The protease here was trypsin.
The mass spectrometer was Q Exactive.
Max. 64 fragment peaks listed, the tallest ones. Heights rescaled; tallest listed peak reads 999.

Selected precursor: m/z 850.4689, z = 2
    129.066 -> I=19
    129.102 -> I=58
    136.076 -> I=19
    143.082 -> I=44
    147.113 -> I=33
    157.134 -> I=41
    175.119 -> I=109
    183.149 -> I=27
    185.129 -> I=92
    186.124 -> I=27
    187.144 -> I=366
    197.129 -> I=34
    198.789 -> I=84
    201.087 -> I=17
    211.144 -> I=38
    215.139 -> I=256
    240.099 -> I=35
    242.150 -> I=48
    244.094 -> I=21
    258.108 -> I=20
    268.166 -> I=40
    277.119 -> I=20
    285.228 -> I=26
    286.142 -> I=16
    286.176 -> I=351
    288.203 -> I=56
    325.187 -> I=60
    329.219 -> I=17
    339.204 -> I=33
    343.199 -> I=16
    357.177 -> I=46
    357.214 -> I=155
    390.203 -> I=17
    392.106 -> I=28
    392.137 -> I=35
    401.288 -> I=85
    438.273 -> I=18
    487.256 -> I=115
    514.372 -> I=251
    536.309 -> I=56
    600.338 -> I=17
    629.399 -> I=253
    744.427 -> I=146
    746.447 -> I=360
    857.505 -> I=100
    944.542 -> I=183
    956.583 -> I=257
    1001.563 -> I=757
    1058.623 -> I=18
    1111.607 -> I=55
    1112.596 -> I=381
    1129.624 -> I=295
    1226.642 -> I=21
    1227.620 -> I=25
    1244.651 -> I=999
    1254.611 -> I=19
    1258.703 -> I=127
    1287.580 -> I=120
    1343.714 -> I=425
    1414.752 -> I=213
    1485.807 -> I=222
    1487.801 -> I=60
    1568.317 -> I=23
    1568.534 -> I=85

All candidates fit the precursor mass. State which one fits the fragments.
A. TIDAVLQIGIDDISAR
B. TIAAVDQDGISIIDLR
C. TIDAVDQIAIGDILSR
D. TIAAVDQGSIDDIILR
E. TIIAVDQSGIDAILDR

Option D.

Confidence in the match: confident, 99%
Matched peaks:
175.119,y_1+
288.203,y_2+
401.288,y_3+
514.372,y_4+
629.399,y_5+
744.427,y_6+
857.505,y_7+
944.542,y_8+
1001.563,y_9+
1129.624,y_10+
1244.651,y_11+
1343.714,y_12+
1414.752,y_13+
215.139,b_2+
286.176,b_3+
357.214,b_4+
1111.607,y_10-H2O+
1112.596,y_10-NH3+
1226.642,y_11-H2O+
1227.620,y_11-NH3+
197.129,b_2-H2O+
268.166,b_3-H2O+
339.204,b_4-H2O+
438.273,b_5-H2O+
187.144,a_2+
329.219,a_4+
143.082,int(AA)
242.150,int(AAV)
244.094,int(DQ)
286.142,int(AVD)
357.177,int(AAVD)
Likely interfering peptide: LAEQGGSTPIPIFEIK [z=2] - y_1+ 147.113, b_2+ 185.129, y_4+ 536.309, y_6+ 746.447, y_8+ 956.583, y_12+ 1258.703